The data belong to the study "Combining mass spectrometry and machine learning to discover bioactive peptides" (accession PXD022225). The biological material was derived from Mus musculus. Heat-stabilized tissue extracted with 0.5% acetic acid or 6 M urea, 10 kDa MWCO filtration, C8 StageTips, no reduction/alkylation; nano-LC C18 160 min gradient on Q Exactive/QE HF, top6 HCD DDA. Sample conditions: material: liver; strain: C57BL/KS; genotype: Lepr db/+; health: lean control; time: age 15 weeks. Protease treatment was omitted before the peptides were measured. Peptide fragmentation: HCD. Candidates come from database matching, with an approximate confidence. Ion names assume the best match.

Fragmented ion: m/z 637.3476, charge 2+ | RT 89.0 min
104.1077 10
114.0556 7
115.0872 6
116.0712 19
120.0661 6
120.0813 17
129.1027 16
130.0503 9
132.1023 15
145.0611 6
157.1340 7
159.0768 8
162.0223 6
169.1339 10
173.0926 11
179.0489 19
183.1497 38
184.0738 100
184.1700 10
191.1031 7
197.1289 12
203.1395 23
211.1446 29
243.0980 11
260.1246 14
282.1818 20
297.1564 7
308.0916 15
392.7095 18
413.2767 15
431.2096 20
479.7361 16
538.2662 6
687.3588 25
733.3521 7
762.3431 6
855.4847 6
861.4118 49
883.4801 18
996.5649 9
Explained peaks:
132.1023  y1
203.1395  y2
413.2767  y4
733.3521  b7
861.4118  b8
431.2096  b8^2+
479.7361  b9^2+
129.1027  a2
282.1818  internal PLA
120.0813  imm. F
Candidate sequences:
1. VGGKDFEQPLAI | 90%
PTMs: none; Elemental formula: C58H92N14O18; Monoisotopic mass: 1272.6714 Da; Precursor error: +7.3 ppm; Matched intensity: 30%; Backbone bonds with an ion: 5 of 11; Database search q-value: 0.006; From protein: PDZ and LIM domain protein 1 (Pdlim1, O70400); Protein positions: 19-30; Organism: Mus musculus; Observed mass: 1272.681 Da; Residues the ladder does not order: V1-E7